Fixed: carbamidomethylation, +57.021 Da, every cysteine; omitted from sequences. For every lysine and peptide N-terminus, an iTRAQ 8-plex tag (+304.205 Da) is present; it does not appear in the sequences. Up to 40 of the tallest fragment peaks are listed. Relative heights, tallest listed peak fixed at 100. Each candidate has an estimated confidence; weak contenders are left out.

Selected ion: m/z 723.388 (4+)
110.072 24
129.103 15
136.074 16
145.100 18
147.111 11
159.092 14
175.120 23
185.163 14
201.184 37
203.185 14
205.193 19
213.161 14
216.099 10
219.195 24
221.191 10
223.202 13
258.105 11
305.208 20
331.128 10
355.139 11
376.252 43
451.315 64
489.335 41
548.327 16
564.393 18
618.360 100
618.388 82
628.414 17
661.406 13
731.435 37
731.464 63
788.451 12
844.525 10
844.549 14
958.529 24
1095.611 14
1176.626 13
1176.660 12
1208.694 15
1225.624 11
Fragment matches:
b3: 618.388
y1: 451.315
b4: 731.464
b1: 376.252
b2: 489.335
imm H: 110.072
y2: 564.393
b5: 844.549
internal SDQ: 331.128
Leading candidate: AIELLQEFSDQHPENAAEIK
Posterior probability: 90%
Modifications: only the fixed ones; Molecular formula: C114[13C]14H204N32[15N]2O41; Theoretical neutral mass: 2889.5334 Da; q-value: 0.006; From protein: Signal recognition particle subunit SRP72 (SRP72, A0ABI7W306); Residues: 358-377; Species: Felis catus; Order not fixed by the main ion series: Q6-E18

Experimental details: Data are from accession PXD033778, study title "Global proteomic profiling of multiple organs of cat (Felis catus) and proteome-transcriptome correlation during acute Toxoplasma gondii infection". The sample was taken from Felis catus. Digested with trypsin. The experiment used TripleTOF 5600 as its mass spectrometer.